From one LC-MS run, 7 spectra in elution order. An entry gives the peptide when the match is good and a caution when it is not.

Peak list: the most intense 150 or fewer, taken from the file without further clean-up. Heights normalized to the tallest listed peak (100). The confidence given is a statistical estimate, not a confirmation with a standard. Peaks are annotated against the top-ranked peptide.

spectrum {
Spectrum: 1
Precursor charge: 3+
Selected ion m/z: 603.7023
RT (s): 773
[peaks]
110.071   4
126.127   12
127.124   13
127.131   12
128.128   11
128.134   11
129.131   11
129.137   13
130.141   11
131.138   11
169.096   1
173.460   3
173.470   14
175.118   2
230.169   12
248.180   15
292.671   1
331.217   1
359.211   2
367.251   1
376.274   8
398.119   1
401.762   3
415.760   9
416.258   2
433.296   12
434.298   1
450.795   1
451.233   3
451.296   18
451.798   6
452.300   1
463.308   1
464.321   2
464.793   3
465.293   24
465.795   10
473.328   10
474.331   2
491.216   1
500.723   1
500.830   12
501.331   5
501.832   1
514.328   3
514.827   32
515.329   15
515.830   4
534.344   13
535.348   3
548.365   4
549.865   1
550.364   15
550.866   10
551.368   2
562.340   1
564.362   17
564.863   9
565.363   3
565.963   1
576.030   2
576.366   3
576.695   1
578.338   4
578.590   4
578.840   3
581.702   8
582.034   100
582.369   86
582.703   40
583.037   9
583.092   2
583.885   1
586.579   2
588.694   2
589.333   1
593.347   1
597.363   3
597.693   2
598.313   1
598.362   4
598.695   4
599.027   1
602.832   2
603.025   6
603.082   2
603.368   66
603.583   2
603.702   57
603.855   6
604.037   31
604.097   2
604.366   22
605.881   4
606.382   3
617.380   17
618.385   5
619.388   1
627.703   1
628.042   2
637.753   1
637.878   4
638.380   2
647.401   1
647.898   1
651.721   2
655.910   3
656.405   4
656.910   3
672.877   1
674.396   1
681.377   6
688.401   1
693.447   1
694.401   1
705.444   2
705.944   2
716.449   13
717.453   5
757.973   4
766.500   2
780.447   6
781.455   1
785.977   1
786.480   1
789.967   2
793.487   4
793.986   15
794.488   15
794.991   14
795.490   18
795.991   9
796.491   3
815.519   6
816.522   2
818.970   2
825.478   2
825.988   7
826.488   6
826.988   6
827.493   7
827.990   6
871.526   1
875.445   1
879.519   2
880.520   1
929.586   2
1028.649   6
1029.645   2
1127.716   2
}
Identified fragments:
precursor-CH4SO^3	582.034
precursor-CH4SO^3 iso1	582.369
precursor^3	603.368
precursor^3 iso1	603.702
precursor-CH4SO^3 iso2	582.703
b5^2	514.827
precursor^3 iso2	604.037
b4^2	465.293
precursor^3 iso3	604.366
b6^2	564.362
y4-CH4SO	617.380
b5^2 iso1	515.329
y5-CH4SO	716.449
tag reporter	127.124
y3	534.344
tag reporter	129.137
tag ion	230.169
tag reporter	126.127
tag reporter	127.131
y2	433.296
tag reporter	128.128
tag reporter	130.141
tag reporter	131.138
tag reporter	128.134
tag reporter	129.131
b4^2 iso1	465.795
precursor-CH4SO^3 iso3	583.037
b6^2 iso1	564.863
b3^2	415.760
y1	376.274
y6-CH4SO	815.519
y5	780.447
b5	1028.649
y4	681.377
y4-CH4SO iso1	618.385
y5-CH4SO iso1	717.453
b7^2	637.878
b5^2 iso2	515.830
b6^2 iso2	565.363
precursor-H2O^3	597.363
y3 iso1	535.348
b6	1127.716
b5 iso1	1029.645
y6	879.519
y6-CH4SO iso1	816.522
b7^2 iso1	638.380
b3^2 iso1	416.258
precursor-H2O^3 iso1	597.693
b1	359.211
b4	929.586
y4-CH4SO iso2	619.388
y2 iso1	434.298
y5 iso1	781.455
a1	331.217
b8^2	688.401
y6 iso1	880.520
Proposed peptides:
  (+229.16)-EK(+229.16)NVVVM(+15.99)TGK(+229.16) with an M+1 precursor (0.99)

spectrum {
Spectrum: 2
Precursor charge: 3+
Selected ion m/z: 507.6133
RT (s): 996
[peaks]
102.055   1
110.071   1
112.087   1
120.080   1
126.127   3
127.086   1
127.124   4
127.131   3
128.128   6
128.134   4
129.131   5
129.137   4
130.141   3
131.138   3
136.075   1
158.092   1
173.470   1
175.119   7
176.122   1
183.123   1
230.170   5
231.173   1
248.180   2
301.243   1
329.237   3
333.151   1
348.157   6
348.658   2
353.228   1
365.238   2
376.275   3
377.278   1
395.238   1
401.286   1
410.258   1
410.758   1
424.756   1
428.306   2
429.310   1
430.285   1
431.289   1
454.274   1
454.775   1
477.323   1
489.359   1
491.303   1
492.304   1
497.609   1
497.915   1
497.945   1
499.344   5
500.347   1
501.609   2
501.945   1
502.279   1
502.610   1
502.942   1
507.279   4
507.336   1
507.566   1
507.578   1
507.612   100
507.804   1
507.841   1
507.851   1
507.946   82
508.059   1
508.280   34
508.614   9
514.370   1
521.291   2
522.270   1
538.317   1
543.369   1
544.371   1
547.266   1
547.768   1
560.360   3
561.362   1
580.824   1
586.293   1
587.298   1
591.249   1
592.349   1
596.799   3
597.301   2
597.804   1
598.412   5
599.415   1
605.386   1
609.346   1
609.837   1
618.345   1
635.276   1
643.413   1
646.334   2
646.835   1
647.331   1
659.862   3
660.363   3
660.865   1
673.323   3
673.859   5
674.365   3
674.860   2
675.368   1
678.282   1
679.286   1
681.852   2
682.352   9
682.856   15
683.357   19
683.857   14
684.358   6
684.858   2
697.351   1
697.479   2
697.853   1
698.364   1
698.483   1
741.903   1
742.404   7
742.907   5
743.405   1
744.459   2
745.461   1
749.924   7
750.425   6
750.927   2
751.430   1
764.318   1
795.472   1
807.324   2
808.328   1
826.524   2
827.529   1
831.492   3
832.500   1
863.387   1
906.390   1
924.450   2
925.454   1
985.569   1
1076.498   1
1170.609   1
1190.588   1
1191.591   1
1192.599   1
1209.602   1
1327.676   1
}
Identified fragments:
precursor^3	507.612
y1	175.119
tag reporter	128.128
b4	598.412
b3	499.344
tag reporter	129.131
tag ion	230.170
tag reporter	128.134
tag reporter	127.124
tag reporter	129.137
y11^2	596.799
y6	673.323
tag reporter	127.131
tag reporter	131.138
tag reporter	130.141
tag reporter	126.127
b1	329.237
y11^2 iso1	597.301
b5	697.479
b2	428.306
y7-NH3	807.324
precursor-H2O^3	501.609
b4 iso1	599.415
y10^2	547.266
y5	586.293
b3 iso1	500.347
a1	301.243
precursor-H2O^3 iso1	501.945
y8-NH3	906.390
imm R-NH3	112.087
precursor-H2O^3 iso2	502.279
precursor-H2O^3 iso3	502.610
y11^2 iso2	597.804
b5 iso1	698.483
y7-NH3 iso1	808.328
y11	1192.599
y10^2 iso1	547.768
y10-NH3	1076.498
tag ion iso1	231.173
b2 iso1	429.310
y1-NH3	158.092
imm E	102.055
y1 iso1	176.122
y5 iso1	587.298
Proposed peptides:
  (+229.16)-VVAVVESPQGER plus a sodium ion in place of a proton (+21.982 Da), site not determined (0.90)

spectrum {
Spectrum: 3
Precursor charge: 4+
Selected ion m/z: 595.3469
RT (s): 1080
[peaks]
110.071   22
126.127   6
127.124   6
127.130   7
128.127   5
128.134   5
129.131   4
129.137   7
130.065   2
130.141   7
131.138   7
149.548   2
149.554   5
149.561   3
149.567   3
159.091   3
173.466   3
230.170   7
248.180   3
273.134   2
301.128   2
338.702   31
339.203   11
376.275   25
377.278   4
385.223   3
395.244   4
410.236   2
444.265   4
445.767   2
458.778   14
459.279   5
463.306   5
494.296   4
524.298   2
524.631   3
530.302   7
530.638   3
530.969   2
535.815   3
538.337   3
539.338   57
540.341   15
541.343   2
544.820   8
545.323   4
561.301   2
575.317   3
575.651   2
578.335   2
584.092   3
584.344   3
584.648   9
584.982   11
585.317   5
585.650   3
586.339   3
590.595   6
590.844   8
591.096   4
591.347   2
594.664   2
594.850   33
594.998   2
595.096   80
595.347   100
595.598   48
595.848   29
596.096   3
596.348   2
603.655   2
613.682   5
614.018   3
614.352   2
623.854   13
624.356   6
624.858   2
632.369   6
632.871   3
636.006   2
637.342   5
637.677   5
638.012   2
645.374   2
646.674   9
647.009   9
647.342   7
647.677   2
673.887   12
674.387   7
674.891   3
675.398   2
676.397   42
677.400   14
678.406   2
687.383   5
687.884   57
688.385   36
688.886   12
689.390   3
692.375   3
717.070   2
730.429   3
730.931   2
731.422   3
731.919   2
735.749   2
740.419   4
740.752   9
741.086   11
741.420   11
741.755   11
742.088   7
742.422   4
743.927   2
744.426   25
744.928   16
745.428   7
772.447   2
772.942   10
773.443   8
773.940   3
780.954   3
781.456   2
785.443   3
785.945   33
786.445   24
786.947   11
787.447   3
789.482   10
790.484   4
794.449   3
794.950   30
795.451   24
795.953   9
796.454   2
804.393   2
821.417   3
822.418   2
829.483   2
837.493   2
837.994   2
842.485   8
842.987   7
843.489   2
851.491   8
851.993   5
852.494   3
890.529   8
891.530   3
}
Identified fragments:
precursor^4 iso1	595.347
precursor^4	595.096
b9^2	687.884
y2	539.338
precursor^4 iso2	595.598
y3	676.397
b9^2 iso1	688.385
b11-H2O^2	785.945
y3^2	338.702
b11^2	794.950
precursor^4 iso3	595.848
b10^2	744.426
y1	376.275
b11^2 iso1	795.451
b11-H2O^2 iso1	786.445
imm H	110.071
b10^2 iso1	744.928
y2 iso1	540.341
y3 iso1	677.400
b4^2	458.778
b8^2	623.854
b9^2 iso2	688.886
y3^2 iso1	339.203
b11-H2O^2 iso2	786.947
y4	789.482
b11^2 iso2	795.953
b12^2	851.491
b12-H2O^2	842.485
b6^2	544.820
y5	890.529
precursor-NH3^4	590.844
tag reporter	127.130
tag ion	230.170
b10^2 iso2	745.428
tag reporter	130.141
tag reporter	129.137
tag reporter	131.138
b12-H2O^2 iso1	842.987
tag reporter	126.127
b8^2 iso1	624.356
tag reporter	127.124
precursor-H2O^4	590.595
b12^2 iso1	851.993
tag reporter	128.127
tag reporter	128.134
b4^2 iso1	459.279
y10-NH3^2	687.383
b13^3	613.682
tag reporter	129.131
y4 iso1	790.484
b2	444.265
b6^2 iso1	545.323
y1 iso1	377.278
y4^2	395.244
precursor-NH3^4 iso1	591.096
b5^2	494.296
b13^3 iso1	614.018
y5 iso1	891.530
b7-H2O^2	586.339
y11^2	731.422
b11-H2O^2 iso3	787.447
b12^2 iso2	852.494
b6-H2O^2	535.815
b9^2 iso3	689.390
y5^2	445.767
b12-H2O^2 iso2	843.489
y9^2	645.374
internal-HY	301.128
y2 iso2	541.343
y3 iso2	678.406
b8^2 iso2	624.858
internal-HY-CO	273.134
b11^2 iso3	796.454
y11^2 iso1	731.919
b13^3 iso2	614.352
y4-NH3	772.447
precursor-NH3^4 iso2	591.347
Proposed peptides:
  (+229.16)-VDK(+229.16)DATTGQLTIHYK(+229.16) with an M+1 precursor (0.99)

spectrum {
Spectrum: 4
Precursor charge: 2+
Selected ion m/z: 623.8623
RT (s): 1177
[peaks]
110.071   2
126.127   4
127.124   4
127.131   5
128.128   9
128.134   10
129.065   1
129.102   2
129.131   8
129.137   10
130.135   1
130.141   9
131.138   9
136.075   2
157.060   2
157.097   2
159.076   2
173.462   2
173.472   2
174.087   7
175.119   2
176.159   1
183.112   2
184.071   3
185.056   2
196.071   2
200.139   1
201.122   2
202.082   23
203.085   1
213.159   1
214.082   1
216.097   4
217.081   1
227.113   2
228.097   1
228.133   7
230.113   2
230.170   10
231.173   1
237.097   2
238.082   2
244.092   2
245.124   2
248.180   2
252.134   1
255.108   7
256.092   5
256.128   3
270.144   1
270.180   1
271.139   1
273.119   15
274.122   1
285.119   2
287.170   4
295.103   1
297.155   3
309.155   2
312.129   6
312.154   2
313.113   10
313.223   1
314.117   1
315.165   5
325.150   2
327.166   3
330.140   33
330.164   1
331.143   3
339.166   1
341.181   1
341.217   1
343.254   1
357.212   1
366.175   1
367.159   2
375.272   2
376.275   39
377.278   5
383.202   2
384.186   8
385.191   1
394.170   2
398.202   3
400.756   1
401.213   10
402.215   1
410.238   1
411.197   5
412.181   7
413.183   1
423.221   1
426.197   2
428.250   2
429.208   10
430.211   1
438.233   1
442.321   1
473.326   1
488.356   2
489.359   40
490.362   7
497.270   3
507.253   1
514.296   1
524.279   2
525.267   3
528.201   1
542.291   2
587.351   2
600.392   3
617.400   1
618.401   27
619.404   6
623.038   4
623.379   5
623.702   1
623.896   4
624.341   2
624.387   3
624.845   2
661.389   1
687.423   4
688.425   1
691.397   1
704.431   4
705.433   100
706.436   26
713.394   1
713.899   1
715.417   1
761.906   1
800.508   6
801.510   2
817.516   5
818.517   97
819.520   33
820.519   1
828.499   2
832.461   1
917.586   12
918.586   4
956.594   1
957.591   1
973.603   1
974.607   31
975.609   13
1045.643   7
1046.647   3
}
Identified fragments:
y4	705.433
y5	818.517
y2	489.359
y1	376.275
b4	330.140
y5 iso1	819.520
y7	974.607
y3	618.401
y4 iso1	706.436
b2	202.082
b3	273.119
y7 iso1	975.609
y6	917.586
b4-NH3	313.113
b5	429.208
tag reporter	129.137
tag reporter	128.134
a5	401.213
tag ion	230.170
tag reporter	130.141
tag reporter	131.138
tag reporter	128.128
tag reporter	129.131
y8	1045.643
b3-H2O	255.108
b5-NH3	412.181
y2 iso1	490.362
internal-AGV	228.133
a2	174.087
y3 iso1	619.404
b4-H2O	312.129
y5-H2O	800.508
b3-NH3	256.092
b5-H2O	411.197
y1 iso1	377.278
tag reporter	127.131
internal-SAGV	315.165
internal-SAG	216.097
y4-H2O	687.423
tag reporter	126.127
tag reporter	127.124
y6 iso1	918.586
y8 iso1	1046.647
b2-H2O	184.071
b4 iso1	331.143
y3-H2O	600.392
b6-NH3	525.267
a3	245.124
internal-LS-H2O	183.112
b6-H2O	524.279
y5-H2O iso1	801.510
b2-NH3	185.056
internal-GV-CO	129.102
internal-SA	159.076
b6	542.291
internal-GV	157.097
internal-LS	201.122
internal-LSE-H2O	312.154
y7-H2O	956.594
b2 iso1	203.085
y4-H2O iso1	688.425
internal-GVL	270.180
a6	514.296
internal-AG	129.065
internal-LSE	330.164
b5 iso1	430.211
internal-SE	217.081
b5-NH3 iso1	413.183
internal-AGVL	341.217
y5 iso2	820.519
internal-VL	213.159
tag ion iso1	231.173
y7-H2O iso1	957.591
a5 iso1	402.215
b3 iso1	274.122
tag reporter	130.135
b4-NH3 iso1	314.117
internal-GVLS	357.212
y5-H2O^2	400.756
Proposed peptides:
  NSAGVLSEIK(+229.16) (0.99)

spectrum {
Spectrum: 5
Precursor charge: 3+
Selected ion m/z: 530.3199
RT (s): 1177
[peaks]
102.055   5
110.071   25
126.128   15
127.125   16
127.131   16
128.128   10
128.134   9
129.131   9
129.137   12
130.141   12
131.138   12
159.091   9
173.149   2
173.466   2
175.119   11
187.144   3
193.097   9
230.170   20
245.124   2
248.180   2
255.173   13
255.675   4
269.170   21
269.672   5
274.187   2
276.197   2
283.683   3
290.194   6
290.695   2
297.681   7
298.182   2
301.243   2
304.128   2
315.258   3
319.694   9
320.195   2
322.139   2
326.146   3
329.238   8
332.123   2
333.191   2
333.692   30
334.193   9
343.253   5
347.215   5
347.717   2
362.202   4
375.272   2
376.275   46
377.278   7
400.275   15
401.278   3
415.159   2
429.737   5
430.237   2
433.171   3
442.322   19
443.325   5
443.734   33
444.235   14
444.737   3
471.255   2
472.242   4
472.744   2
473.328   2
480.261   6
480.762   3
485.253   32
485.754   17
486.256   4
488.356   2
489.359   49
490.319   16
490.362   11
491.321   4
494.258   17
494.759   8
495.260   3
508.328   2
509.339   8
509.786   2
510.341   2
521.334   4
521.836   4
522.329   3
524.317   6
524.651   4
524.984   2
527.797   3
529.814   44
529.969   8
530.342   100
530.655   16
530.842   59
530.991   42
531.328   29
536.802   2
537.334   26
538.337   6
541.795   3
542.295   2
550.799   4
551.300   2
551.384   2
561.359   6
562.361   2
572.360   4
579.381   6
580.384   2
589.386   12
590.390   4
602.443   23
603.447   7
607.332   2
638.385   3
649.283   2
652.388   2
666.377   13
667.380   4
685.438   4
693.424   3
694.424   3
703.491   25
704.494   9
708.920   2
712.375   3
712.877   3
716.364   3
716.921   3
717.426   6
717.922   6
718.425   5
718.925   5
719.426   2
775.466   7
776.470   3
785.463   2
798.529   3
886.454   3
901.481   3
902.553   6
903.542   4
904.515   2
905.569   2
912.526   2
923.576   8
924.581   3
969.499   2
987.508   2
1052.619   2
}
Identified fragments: -
Proposed peptides: not identified

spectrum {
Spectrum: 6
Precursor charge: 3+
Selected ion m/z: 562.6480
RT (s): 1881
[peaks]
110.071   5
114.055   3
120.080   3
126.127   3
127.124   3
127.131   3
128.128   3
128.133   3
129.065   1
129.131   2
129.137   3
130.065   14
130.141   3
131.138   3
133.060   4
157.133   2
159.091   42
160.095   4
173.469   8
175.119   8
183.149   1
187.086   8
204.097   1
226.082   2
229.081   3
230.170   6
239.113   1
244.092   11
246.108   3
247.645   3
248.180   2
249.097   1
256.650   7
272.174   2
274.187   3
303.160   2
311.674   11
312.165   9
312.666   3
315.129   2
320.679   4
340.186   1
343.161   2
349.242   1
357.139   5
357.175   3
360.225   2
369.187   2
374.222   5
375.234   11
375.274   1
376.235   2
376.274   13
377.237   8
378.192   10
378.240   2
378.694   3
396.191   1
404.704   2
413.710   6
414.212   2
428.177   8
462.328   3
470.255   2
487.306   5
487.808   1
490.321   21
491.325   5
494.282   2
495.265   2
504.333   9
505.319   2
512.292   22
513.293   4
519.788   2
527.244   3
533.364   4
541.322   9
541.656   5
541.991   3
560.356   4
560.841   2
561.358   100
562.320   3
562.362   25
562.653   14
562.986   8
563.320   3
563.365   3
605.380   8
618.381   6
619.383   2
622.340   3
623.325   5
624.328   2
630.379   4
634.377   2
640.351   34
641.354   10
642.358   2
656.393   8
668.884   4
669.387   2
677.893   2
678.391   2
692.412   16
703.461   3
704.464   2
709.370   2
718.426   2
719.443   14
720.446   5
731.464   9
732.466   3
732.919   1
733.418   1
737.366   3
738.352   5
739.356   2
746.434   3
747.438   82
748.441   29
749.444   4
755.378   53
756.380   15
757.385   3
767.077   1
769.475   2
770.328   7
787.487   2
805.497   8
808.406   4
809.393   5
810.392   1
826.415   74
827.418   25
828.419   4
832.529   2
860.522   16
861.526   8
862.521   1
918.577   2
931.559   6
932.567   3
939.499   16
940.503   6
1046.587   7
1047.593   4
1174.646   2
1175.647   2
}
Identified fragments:
b4	747.438
y7	826.415
y6	755.378
imm W	159.091
y5	640.351
b4 iso1	748.441
y7 iso1	827.418
y4	512.292
b2	490.321
y8	939.499
b5	860.522
y6 iso1	756.380
a4	719.443
y3	375.234
internal-N(+0.98)Q	244.092
y5-H2O^2	311.674
y5 iso1	641.354
y6^2	378.192
y5-NH3^2	312.165
b5 iso1	861.526
y1	175.119
b1	377.237
b7	1046.587
y4^2	256.650
y8 iso1	940.503
y7^2	413.710
tag ion	230.170
b6	931.559
y7-NH3	809.393
b2 iso1	491.325
y6-NH3	738.352
imm H	110.071
a4 iso1	720.446
y5-NH3	623.325
y7-H2O	808.406
a3	533.364
b4 iso2	749.444
y7 iso2	828.419
b7 iso1	1047.593
y4 iso1	513.293
imm W iso1	160.095
y5^2	320.679
tag reporter	127.131
y2	274.187
y6^2 iso1	378.694
tag reporter	126.127
y6-H2O	737.366
y5-H2O	622.340
tag reporter	127.124
tag reporter	129.137
tag reporter	131.138
tag reporter	130.141
y6 iso2	757.385
b6 iso1	932.567
y5-NH3^2 iso1	312.666
a2	462.328
tag reporter	128.128
imm F	120.080
y4-H2O^2	247.645
tag reporter	128.133
tag reporter	129.131
b8	1174.646
internal-AN(+0.98)Q	315.129
y3 iso1	376.235
y7-H2O^2	404.704
y4-NH3	495.265
y8^2	470.255
y4-H2O	494.282
y6-NH3 iso1	739.356
y5-NH3 iso1	624.328
b1 iso1	378.240
a5	832.529
b8 iso1	1175.647
y5 iso2	642.358
y6-H2O^2	369.187
y7^2 iso1	414.212
internal-HT	239.113
a1	349.242
b5 iso2	862.521
y7-NH3 iso1	810.392
Proposed peptides:
  (+229.16)-FLAWLAN(+0.98)QHTVR (0.99)

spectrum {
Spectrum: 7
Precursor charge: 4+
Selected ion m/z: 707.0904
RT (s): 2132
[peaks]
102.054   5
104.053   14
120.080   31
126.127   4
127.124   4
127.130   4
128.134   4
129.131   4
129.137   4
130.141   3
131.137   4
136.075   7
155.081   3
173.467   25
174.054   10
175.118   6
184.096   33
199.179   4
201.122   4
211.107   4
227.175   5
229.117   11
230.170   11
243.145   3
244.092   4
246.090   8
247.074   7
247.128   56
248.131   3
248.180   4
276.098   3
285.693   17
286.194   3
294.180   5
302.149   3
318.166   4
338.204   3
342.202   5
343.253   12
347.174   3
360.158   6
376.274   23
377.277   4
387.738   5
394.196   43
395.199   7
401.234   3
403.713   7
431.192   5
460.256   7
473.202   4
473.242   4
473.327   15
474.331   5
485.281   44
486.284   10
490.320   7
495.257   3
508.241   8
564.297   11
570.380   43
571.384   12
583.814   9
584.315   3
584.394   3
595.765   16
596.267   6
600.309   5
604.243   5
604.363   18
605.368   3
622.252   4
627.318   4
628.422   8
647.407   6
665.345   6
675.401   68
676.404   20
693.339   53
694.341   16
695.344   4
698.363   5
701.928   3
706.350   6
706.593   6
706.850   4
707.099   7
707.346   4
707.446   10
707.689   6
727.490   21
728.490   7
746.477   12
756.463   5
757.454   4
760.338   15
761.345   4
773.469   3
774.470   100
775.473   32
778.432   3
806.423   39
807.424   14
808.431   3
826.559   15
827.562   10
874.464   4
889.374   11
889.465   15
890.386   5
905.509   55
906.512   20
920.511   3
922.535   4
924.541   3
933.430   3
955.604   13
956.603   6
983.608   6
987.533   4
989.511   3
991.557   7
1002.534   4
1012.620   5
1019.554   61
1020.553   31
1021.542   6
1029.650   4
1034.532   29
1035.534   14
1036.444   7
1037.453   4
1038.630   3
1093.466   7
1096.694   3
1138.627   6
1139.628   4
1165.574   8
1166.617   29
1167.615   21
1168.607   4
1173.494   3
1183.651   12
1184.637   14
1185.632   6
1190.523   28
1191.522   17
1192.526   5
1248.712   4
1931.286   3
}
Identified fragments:
b4	693.339
y4	485.281
b5	806.423
imm F	120.080
b7	1034.532
y10	1190.523
y10 iso1	1191.522
b4 iso1	694.341
y10^2	595.765
y6	760.338
b7 iso1	1035.534
imm M	104.053
b5 iso1	807.424
tag ion	230.170
y7	889.374
b3	564.297
y4 iso1	486.284
b8	1165.574
imm Y	136.075
y8	1036.444
y9	1093.466
internal-IDM	360.158
y10^2 iso1	596.267
y1	175.118
a4	665.345
y5	600.309
imm E	102.054
internal-IID	342.202
internal-PGFE	431.192
y10 iso2	1192.526
tag reporter	127.130
internal-IIDM	473.242
tag reporter	129.137
tag reporter	128.134
tag reporter	127.124
y8 iso1	1037.453
tag reporter	131.137
y6 iso1	761.345
tag reporter	126.127
b4 iso2	695.344
tag reporter	129.131
b2	401.234
internal-PGF	302.149
tag reporter	130.141
y4^2	243.145
a5	778.432
y10-NH3	1173.494
b5 iso2	808.431
Proposed peptides:
  (+229.16)-GNYEIIDMLLDQPGFEC(+57.02)DPVNR with an M+1 precursor (0.95)

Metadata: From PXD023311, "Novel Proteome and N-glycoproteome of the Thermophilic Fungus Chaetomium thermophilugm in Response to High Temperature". Sampled organism(s): Thermochaetoides thermophila. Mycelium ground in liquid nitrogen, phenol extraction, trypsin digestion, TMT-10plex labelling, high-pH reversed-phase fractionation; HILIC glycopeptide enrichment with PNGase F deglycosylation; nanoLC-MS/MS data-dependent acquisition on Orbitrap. The sample: strain: CGMCC 3.17990; material: mycelium; medium: CCM medium; time: 3 days growth; temperature: 30, 50 and 55 °C mixed in one TMT set; fraction: 12. The protease here was trypsin. Recorded with HCD fragmentation (instrument: Q Exactive Plus).